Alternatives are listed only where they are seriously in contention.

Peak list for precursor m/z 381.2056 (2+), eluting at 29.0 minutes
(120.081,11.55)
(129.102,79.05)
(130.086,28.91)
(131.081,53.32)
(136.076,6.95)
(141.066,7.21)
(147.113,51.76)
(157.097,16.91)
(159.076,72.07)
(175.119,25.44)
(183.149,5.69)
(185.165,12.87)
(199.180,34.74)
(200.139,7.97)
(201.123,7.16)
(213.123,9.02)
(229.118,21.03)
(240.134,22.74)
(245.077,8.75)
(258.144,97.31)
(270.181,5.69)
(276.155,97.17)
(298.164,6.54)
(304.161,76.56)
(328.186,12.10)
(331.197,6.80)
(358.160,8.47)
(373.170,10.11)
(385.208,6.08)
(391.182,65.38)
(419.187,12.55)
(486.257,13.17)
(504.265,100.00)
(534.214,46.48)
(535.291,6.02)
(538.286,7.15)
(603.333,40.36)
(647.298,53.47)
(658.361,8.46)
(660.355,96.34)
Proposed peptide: TGVLDEK
Conf.: confident
PTMs: none | Chemical formula: C32H56N8O13 | Error: -0.0 ppm | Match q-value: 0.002 | Observed mass: 760.397 Da | Residues whose order the peaks leave open: none
Annotation: 129.102 y1-H2O+, 130.086 y1-NH3+, 131.081 a2+, 141.066 b2-H2O+, 147.113 y1+, 157.097 internal GV, 159.076 b2+, 201.123 internal LD-CO, 229.118 internal LD, 240.134 b3-H2O+, 245.077 internal DE, 258.144 b3+, 270.181 internal GVL, 276.155 y2+, 328.186 internal VLD, 358.160 internal LDE, 373.170 y3-H2O+, 385.208 internal GVLD, 391.182 y3+, 486.257 b5+, 504.265 y4+, 603.333 y5+, 660.355 y6+

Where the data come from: Sample organism: Marchantia polymorpha. Proteins were subjected to digestion with trypsin. Instrument: Orbitrap Exploris 480 (fragmentation by HCD).